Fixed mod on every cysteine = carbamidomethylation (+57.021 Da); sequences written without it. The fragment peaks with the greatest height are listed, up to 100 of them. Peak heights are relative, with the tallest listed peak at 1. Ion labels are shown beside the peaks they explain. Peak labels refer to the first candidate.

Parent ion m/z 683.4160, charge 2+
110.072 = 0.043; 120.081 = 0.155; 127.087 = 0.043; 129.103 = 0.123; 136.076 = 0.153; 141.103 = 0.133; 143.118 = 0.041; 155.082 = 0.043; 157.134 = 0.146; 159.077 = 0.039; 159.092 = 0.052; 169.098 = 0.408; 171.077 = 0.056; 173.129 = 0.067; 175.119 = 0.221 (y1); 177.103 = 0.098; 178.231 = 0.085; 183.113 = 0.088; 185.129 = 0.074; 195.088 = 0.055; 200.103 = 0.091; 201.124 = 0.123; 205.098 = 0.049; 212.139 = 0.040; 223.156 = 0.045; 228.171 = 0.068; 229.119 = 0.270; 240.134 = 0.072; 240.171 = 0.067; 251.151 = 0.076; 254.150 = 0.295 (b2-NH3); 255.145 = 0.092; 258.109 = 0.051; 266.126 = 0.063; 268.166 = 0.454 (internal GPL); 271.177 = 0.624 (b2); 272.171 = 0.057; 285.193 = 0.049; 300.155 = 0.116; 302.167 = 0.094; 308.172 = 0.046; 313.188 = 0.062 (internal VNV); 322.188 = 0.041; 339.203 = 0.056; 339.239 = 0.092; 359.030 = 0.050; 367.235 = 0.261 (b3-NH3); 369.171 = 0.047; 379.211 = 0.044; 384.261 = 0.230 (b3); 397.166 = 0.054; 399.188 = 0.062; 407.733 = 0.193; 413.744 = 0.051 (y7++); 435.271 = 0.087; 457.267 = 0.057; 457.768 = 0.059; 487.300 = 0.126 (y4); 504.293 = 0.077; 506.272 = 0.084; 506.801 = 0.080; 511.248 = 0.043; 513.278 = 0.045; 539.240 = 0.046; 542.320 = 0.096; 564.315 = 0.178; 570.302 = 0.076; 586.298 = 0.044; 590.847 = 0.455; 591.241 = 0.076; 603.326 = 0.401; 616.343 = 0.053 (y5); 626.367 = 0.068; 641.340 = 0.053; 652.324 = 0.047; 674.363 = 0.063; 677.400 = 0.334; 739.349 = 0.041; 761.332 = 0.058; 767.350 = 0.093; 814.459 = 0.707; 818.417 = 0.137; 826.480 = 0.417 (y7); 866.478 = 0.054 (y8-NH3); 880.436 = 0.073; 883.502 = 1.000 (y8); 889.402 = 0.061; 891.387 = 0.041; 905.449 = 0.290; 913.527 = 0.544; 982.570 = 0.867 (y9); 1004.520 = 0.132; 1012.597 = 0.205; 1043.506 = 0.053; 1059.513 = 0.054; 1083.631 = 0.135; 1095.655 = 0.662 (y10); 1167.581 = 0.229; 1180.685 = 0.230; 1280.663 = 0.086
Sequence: VK(+43.01)IVGPLEVNVR - 0.55; alternatively (+43.01)-VKIVGPLEVNVR - 0.30
Measured neutral mass: 1364.817 Da

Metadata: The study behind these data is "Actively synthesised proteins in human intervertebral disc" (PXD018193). Sample species: Homo sapiens. Sample conditions: material: nucleus pulposus; treatment: ex vivo explant culture with heavy arginine and lysine in hypoxia (1% oxygen); time: 7 days; medium: arginine- and lysine-free alpha-MEM with 10% dialysed FBS, Arg6 and Lys4. The protease here was trypsin. Spectra were recorded on Orbitrap Fusion Lumos using HCD fragmentation.